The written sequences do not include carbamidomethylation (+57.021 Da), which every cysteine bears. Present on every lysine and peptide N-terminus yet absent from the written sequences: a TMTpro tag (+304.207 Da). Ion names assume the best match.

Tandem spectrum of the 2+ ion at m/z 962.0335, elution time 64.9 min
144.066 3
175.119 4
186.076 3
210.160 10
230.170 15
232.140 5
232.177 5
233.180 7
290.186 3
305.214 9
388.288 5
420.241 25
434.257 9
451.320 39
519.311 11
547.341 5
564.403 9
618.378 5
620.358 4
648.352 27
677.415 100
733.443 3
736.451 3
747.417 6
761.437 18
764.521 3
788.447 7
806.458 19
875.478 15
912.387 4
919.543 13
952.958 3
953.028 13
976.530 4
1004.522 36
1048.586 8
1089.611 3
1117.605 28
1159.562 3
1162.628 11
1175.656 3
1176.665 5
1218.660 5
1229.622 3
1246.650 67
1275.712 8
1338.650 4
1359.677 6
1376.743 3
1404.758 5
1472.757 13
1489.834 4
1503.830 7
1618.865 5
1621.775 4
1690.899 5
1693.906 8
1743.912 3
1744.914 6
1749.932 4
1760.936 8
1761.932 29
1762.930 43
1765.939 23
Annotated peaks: 451.320 y1, 677.415 y3, 806.458 y4, 919.543 y5, 1048.586 y6, 1162.628 y7, 1275.712 y8, 1404.758 y9, 1503.830 y10, 420.241 b1, 519.311 b2, 648.352 b3, 761.437 b4, 875.478 b5, 1004.522 b6, 1117.605 b7, 1246.650 b8, 1472.757 b10, 788.447 y4-18, 1229.622 b8-17, 620.358 a3, 733.443 a4, 976.530 a6, 1089.611 a7, 1218.660 a8, 953.028 prec-18^2+, 305.214 intact tag
Match: DVELNELEPEK [0.99]
Modified residues: only the fixed ones | Monoisotopic mass: 1922.0494 Da | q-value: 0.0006 | From protein: Amino acid transporter heavy chain SLC3A2 (Slc3a2, P10852) | Residues: 11-21 | Measured neutral mass: 1922.052 Da

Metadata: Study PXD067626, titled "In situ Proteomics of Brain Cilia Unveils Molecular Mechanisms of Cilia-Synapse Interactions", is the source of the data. The sample was taken from Mus musculus. Sample details: extract: streptavidin-enriched biotinylated proteins; fraction: fraction 3. Protein digestion was performed with trypsin. For these spectra the fragmentation method was HCD.